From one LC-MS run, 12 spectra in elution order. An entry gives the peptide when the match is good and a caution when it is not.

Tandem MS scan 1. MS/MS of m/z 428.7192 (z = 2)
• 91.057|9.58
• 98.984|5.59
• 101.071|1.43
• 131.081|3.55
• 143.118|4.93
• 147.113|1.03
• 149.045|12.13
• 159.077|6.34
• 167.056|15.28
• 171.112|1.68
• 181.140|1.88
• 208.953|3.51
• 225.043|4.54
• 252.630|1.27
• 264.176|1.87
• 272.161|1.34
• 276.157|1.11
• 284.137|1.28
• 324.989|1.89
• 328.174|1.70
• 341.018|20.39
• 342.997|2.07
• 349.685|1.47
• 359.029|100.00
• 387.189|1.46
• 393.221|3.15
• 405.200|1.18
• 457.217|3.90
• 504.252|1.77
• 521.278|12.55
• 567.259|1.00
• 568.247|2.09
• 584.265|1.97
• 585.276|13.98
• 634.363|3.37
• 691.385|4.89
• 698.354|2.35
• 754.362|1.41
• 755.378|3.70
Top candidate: TGIQEM[+15.9949]R[+6.0201] (secure)
Intensity explained: 27%; Protein's organism: Homo sapiens
Matched peaks:
585.276,y4
521.278,y4-CH4SO
159.077,b2
691.385,y6-CH4SO
457.217,y3
755.378,y6
131.081,a2
634.363,y5-CH4SO
393.221,y3-CH4SO
698.354,y5
568.247,y4-NH3
181.140,y1
264.176,y2-CH4SO
328.174,y2
349.685,y5++
101.071,imm. Q
272.161,b3
284.137,y4-H2O++
567.259,y4-H2O

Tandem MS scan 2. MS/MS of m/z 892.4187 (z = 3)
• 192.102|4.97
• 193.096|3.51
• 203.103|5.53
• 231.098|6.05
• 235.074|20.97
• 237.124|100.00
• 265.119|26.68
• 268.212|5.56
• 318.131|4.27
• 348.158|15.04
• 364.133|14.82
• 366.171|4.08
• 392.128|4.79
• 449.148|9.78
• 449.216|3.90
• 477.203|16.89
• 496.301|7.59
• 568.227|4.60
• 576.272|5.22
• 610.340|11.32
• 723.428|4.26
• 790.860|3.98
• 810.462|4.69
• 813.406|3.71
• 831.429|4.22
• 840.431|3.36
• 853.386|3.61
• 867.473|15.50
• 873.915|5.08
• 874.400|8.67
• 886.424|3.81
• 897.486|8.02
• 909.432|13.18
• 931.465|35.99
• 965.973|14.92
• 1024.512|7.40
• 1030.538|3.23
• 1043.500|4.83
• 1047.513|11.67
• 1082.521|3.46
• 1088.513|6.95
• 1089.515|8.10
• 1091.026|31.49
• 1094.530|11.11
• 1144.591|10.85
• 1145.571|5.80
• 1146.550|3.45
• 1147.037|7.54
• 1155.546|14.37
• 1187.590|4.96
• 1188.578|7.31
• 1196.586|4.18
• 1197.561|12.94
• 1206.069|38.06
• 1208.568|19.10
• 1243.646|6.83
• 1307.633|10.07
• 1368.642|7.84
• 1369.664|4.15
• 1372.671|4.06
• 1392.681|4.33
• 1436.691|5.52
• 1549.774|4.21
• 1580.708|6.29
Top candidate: TYTESYIAR[+10.0083]PDGDC[+125.0477]ASSLNGGNIK[+8.0142] (probable)
Protein's organism: Homo sapiens
Matched peaks:
237.124,a2
1206.069,y22++
1091.026,y20++
265.119,b2
477.203,b4-H2O
348.158,b3-H2O
965.973,y18++
1155.546,y21++
909.432,y17++
1197.561,y22-NH3++
1047.513,y19++
610.340,y6
1307.633,b11
897.486,y9
1368.642,y13
496.301,y5
1147.037,y21-NH3++
1580.708,y15
231.098,internal TE
268.212,y2
203.103,internal TE-CO
873.915,y16++
810.462,y8
318.131,internal TES
723.428,y7
1196.586,y11
366.171,b3
790.860,y15++
886.424,precursor-H2O+++
1082.521,y20-NH3++
1146.550,y21-H2O++

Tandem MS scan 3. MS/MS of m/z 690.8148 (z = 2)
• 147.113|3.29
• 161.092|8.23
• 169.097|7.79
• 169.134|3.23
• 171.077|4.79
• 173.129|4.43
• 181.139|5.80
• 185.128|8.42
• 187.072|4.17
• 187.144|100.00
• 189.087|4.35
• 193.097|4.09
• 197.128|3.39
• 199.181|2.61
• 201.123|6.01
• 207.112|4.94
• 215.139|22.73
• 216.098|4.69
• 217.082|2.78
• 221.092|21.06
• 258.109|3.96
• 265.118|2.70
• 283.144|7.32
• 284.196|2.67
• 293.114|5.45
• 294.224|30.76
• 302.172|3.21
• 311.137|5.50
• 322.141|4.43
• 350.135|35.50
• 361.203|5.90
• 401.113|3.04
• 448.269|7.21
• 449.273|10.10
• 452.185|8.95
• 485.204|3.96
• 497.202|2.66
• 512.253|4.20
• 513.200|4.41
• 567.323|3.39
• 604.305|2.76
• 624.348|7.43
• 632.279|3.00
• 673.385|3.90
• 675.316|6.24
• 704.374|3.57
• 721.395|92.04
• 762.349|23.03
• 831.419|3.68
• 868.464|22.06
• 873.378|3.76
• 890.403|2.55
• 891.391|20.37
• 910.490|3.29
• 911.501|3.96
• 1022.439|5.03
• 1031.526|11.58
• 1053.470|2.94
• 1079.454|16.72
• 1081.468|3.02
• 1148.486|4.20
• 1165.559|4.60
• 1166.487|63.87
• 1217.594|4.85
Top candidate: TLSGMESYC[+125.0477]VR[+10.0083] (probable)
Protein's organism: Homo sapiens
Matched peaks:
187.144,a2
1166.487,y9
762.349,y5
215.139,b2
891.391,y6
1079.454,y8
185.128,y1
675.316,y4
201.123,internal LS
1022.439,y7
173.129,internal LS-CO
189.087,internal ES-CO
512.253,y3
1148.486,y9-H2O
873.378,y6-H2O
197.128,b2-H2O
302.172,b3
217.082,internal ES
284.196,y2

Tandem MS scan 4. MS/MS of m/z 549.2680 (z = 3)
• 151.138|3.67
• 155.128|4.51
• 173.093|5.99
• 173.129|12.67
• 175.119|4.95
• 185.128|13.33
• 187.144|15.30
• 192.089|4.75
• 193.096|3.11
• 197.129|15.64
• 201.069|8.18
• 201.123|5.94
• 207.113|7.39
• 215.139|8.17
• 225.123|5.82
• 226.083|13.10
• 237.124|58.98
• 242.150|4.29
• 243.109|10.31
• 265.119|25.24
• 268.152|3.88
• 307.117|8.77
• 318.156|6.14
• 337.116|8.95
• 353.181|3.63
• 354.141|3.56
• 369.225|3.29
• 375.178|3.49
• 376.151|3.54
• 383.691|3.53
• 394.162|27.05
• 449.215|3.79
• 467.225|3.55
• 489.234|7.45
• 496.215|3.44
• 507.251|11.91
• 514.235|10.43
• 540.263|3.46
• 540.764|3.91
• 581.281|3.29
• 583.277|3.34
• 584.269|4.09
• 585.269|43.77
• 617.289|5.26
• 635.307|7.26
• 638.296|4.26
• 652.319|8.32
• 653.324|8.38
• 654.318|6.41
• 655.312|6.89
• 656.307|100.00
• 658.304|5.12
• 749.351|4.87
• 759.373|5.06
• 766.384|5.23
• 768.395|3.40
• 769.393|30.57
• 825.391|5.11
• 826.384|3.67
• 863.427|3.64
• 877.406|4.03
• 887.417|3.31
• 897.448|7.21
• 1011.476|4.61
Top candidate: TYELQNQLAAC[+125.0477]TR[+10.0083] (probable)
Protein's organism: Homo sapiens
Matched peaks:
656.307,y5
237.124,a2
585.269,y4
769.393,y6
394.162,b3
265.119,b2
185.128,y1
507.251,b4
514.235,y3
243.109,internal QN
489.234,b4-H2O
635.307,b5
897.448,y7
617.289,b5-H2O
749.351,b6
242.150,internal LQ
638.296,y5-H2O
877.406,b7
376.151,b3-H2O

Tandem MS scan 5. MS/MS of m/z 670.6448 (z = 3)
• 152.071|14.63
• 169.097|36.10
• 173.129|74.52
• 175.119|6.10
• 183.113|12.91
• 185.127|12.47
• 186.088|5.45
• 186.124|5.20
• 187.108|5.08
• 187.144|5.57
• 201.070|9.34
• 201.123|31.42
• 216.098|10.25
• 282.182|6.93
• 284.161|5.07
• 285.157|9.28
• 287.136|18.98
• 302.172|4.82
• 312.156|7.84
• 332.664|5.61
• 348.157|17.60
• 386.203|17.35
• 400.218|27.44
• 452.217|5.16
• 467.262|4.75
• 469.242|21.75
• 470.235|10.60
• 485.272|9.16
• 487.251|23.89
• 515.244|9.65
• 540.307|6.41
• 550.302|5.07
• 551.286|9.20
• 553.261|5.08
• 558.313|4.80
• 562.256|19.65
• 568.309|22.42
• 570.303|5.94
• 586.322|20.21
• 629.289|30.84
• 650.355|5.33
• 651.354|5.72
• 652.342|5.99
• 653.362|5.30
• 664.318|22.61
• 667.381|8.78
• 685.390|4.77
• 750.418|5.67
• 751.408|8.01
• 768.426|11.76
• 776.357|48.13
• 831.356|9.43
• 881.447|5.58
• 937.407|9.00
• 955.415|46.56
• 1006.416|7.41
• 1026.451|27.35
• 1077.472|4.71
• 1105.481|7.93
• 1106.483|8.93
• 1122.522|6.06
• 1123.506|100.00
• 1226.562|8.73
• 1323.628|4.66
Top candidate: SPYTVTVGQAC[+125.0477]NPSAC[+125.0477]R[+6.0201] (outside chance)
Matched peaks:
664.318,y5
348.157,b3
1006.416,y7
332.664,y5++
1077.472,y8

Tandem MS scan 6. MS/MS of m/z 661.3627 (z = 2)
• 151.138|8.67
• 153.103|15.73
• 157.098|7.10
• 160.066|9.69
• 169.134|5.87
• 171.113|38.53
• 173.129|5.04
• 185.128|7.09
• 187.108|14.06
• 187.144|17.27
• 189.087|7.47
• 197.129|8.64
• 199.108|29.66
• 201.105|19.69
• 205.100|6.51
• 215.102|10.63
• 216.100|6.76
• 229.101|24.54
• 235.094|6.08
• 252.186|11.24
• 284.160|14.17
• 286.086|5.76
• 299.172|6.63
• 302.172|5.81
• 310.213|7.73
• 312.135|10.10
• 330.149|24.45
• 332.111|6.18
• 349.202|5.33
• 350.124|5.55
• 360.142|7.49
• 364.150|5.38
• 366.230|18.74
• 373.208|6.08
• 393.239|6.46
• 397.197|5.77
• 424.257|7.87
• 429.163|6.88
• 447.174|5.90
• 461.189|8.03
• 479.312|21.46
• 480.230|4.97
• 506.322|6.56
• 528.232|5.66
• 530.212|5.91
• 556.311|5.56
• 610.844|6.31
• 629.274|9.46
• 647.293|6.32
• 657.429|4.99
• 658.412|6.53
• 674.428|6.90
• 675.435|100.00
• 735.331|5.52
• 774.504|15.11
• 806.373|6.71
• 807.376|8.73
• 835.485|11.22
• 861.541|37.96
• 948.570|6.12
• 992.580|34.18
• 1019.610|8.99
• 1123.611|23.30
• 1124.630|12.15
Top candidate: TPMMSVPVLNTK[+4.0251] (secure)
Intensity explained: 71%; Protein's organism: Homo sapiens
Matched peaks:
675.435,y6
171.113,a2
861.541,y8
992.580,y9
199.108,b2
229.101,internal PM
330.149,b3
1123.611,y10
479.312,y4
201.105,internal PM-CO
366.230,y3
774.504,y7
284.160,internal SVP
187.108,internal SV
252.186,y2
312.135,b3-H2O
629.274,b6-H2O
151.138,y1
197.129,internal VP
461.189,b4
424.257,internal PVLN
310.213,internal PVL
360.142,internal PMM
216.100,internal NT
658.412,y6-NH3
647.293,b6
610.844,y11++
332.111,internal MMS-H2O
530.212,b5-H2O
447.174,internal PMMS
169.134,internal VP-CO
350.124,internal MMS
349.202,y3-NH3
657.429,y6-H2O

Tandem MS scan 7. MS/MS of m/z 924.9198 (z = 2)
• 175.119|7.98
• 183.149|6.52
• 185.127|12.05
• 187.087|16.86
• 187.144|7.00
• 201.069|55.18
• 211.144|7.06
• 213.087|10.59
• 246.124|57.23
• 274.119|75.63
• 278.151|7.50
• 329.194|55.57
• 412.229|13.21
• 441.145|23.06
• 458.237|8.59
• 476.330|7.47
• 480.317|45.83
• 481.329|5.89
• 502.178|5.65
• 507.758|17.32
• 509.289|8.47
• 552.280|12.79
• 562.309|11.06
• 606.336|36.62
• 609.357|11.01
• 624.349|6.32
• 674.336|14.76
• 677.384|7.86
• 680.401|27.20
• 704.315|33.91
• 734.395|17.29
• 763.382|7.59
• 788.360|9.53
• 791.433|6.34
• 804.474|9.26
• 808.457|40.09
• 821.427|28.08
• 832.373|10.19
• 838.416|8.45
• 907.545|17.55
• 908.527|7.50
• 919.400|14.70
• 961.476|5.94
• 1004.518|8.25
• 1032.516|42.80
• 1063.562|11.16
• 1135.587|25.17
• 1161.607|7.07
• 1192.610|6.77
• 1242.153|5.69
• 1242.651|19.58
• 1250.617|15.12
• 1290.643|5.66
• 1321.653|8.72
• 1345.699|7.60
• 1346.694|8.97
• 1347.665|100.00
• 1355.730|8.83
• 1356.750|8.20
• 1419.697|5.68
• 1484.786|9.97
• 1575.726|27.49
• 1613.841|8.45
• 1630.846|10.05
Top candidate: SWC[+125.0477]PDC[+125.0477]VQAEPVVR[+10.0083] (probable)
Protein's organism: Homo sapiens
Matched peaks:
1347.665,y11
274.119,b2
246.124,a2
480.317,y4
808.457,y7
1575.726,y12
680.401,y6
1135.587,y9
441.145,internal C[+125.0477]PD
1250.617,y10
674.336,y11++
185.127,y1
609.357,y5
213.087,internal PD
788.360,y12++
791.433,y7-NH3
502.178,b3

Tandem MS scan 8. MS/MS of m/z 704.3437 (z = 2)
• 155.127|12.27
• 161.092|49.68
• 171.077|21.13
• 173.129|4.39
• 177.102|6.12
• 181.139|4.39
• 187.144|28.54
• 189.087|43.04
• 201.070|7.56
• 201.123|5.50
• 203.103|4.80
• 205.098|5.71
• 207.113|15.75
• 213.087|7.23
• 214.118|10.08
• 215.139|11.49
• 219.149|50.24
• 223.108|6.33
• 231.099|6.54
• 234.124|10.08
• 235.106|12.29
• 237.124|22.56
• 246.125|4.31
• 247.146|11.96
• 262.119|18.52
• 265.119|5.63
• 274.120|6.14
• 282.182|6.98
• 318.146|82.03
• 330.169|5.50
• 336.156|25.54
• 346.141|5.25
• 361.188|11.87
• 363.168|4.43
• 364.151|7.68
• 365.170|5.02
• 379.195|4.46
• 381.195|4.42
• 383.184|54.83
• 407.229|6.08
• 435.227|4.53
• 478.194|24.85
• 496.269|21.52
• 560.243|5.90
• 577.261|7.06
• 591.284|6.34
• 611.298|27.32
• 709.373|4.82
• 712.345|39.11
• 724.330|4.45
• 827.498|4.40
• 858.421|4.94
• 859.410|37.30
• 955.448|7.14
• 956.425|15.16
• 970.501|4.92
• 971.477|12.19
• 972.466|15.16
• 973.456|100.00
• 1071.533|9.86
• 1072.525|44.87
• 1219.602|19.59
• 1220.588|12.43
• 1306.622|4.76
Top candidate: TSFVNFTDIC[+125.0477]K[+8.0142] (probable)
Protein's organism: Homo sapiens
Matched peaks:
973.456,y7
318.146,b3-H2O
383.184,y2
219.149,internal FV-CO
161.092,a2
1072.525,y8
189.087,b2
712.345,y5
859.410,y6
611.298,y4
336.156,b3
478.194,internal NFTD
496.269,y3
171.077,b2-H2O
1219.602,y9
262.119,internal NF
207.113,internal SF-CO
956.425,y7-NH3
235.106,internal SF
155.127,y1
247.146,internal FV
361.188,internal FVN
234.124,internal NF-CO
214.118,internal VN
364.151,internal FTD
955.448,y7-H2O
407.229,a4
330.169,internal TDI
346.141,internal FTD-H2O
1306.622,y10
435.227,b4
363.168,internal NFT

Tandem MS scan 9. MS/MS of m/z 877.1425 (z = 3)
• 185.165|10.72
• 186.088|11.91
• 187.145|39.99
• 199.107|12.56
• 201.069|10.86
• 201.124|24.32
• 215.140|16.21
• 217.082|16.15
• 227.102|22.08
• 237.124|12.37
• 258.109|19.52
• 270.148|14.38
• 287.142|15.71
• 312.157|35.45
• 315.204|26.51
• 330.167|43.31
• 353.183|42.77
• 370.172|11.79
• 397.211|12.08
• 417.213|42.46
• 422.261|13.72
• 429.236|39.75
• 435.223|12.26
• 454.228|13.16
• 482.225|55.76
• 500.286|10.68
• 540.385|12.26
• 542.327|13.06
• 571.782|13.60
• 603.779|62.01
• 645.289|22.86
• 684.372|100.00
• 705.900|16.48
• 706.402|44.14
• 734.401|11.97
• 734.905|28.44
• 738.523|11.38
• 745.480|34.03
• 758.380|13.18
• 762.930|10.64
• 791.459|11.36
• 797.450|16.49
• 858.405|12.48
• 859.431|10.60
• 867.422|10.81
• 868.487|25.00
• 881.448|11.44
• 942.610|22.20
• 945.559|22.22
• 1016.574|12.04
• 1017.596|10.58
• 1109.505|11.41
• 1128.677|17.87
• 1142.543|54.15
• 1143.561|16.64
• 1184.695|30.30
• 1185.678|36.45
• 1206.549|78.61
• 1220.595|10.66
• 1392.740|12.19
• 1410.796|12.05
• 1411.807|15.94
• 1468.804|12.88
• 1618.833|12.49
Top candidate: DTIVLLC[+125.0477]KPEPELNAAIPSANPAK (probable)
Protein's organism: Homo sapiens
Matched peaks:
684.372,y7
330.167,b3
429.236,b4
312.157,b3-H2O
315.204,y3
868.487,y9
201.124,y2-NH3
797.450,y8
217.082,b2
454.228,internal PELN
542.327,b5
1618.833,y16
1392.740,y14
370.172,internal PSAN
881.448,b15++
500.286,y5

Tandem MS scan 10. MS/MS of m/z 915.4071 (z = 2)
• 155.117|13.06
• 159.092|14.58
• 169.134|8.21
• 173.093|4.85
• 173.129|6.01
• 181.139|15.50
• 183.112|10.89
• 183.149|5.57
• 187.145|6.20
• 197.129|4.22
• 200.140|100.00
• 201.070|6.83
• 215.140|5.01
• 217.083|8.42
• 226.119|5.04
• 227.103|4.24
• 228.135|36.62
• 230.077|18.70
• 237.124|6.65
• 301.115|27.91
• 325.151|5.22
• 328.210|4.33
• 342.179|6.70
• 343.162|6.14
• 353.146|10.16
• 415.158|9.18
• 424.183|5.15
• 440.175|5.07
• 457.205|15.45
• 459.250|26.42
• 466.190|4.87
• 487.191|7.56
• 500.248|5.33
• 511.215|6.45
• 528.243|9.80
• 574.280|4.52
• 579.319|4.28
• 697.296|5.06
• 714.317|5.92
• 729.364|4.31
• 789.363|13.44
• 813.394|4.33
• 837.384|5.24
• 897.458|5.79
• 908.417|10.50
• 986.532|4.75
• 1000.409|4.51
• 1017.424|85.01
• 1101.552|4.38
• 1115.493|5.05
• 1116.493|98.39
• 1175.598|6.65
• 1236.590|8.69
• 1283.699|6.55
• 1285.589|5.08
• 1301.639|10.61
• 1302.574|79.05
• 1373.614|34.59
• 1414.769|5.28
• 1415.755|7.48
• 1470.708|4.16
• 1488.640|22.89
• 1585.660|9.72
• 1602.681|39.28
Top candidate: NINDAWVC[+125.0477]TNDMFR[+6.0201] (probable)
Protein's organism: Homo sapiens
Matched peaks:
200.140,a2
1116.493,y8
1017.424,y7
1302.574,y9
1602.681,y12
228.135,b2
1373.614,y10
301.115,internal NDA
459.250,y3
1488.640,y11
230.077,internal ND
181.139,y1
457.205,b4
159.092,imm. W
789.363,y6
528.243,b5
1585.660,y12-NH3
487.191,internal NDAW
342.179,b3
511.215,b5-NH3
343.162,internal IND
714.317,b6
500.248,a5
325.151,b3-NH3
440.175,b4-NH3
697.296,b6-NH3
574.280,y4
1000.409,y7-NH3
328.210,y2
813.394,b7

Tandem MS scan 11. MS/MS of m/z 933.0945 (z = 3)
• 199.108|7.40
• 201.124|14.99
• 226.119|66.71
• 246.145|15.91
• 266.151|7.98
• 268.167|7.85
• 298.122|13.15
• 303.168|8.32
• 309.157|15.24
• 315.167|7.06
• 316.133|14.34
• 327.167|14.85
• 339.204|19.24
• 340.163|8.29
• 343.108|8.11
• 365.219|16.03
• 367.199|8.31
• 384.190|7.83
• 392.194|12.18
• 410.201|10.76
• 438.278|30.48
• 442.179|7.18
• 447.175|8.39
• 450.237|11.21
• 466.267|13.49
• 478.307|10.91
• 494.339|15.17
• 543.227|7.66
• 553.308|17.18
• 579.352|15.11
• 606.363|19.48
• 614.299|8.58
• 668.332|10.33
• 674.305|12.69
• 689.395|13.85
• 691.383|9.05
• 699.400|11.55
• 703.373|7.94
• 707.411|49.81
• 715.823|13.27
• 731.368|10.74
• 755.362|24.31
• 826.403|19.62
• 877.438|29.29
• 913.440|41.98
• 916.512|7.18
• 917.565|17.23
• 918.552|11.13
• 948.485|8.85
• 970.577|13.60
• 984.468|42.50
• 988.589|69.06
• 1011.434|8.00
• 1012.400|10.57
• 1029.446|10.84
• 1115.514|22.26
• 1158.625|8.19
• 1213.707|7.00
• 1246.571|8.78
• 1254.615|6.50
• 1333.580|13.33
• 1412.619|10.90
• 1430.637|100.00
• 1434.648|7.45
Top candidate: TVNC[+125.0477]VSWNPQIPSMMASASDDGTVR[+6.0201] (probable)
Protein's organism: Homo sapiens
Matched peaks:
1430.637,y14
984.468,y10
913.440,y9
438.278,y4
755.362,y7
1115.514,y11
826.403,y8
339.204,internal PQI
553.308,y5
201.124,b2
316.133,internal PSM
1333.580,y13
715.823,y14++
298.122,internal PSM-H2O
1412.619,y14-H2O
1029.446,b8
668.332,y6
1246.571,y12
447.175,internal PSMM
340.163,internal NPQ
1011.434,b8-H2O
543.227,b4
442.179,internal VNC[+125.0477]
315.167,b3

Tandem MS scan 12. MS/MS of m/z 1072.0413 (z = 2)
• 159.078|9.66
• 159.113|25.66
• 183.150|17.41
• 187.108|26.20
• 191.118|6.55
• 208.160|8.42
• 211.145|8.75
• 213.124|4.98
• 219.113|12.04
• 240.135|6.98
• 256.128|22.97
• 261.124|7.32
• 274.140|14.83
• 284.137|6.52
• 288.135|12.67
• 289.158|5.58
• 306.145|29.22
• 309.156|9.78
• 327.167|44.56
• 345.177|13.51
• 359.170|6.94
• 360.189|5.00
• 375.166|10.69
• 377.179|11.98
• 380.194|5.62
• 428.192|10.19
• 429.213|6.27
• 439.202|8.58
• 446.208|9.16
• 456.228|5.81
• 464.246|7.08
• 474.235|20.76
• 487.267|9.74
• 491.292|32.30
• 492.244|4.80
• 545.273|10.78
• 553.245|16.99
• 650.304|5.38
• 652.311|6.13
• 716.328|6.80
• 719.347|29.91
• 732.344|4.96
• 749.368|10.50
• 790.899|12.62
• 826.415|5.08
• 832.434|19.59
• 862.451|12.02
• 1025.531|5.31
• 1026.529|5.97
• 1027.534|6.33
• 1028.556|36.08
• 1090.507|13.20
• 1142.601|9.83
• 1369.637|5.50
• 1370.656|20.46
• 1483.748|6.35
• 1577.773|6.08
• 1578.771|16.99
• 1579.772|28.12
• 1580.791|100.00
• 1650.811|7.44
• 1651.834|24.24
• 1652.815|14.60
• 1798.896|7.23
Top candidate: SVSAFAPIC[+125.0477]NPVLC[+125.0477]PWGK[+4.0251] (probable)
Protein's organism: Homo sapiens
Matched peaks:
1580.791,y12
327.167,b4-H2O
1028.556,y8
491.292,y4
719.347,y5
306.145,internal SAF
187.108,b2
159.113,a2
1651.834,y13
256.128,b3-H2O
474.235,b5-H2O
1370.656,y10
832.434,y6
183.150,internal PI-CO
553.245,internal PIC[+125.0477]N
274.140,b3
345.177,b4
288.135,internal SAF-H2O
790.899,y12++
219.113,internal AF
377.179,internal SAFA
545.273,b6-H2O
749.368,internal PIC[+125.0477]NPV
1142.601,y9
159.078,internal SA
211.145,internal PI
439.202,internal PIC[+125.0477]
208.160,y2
1798.896,y14
191.118,internal AF-CO
284.137,internal PW
1483.748,y11
826.415,y13++
492.244,b5

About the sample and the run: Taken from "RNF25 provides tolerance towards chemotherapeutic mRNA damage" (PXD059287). Sample source (organism): Homo sapiens. The sample: strain: HAP1; material: cells; dose: 5 µM; time: 4 hours; extract: diGly (ubiquitin remnant) peptide enrichment. Digestion was done with trypsin. Fragmentation was carried out by HCD, with Q Exactive Plus as the instrument.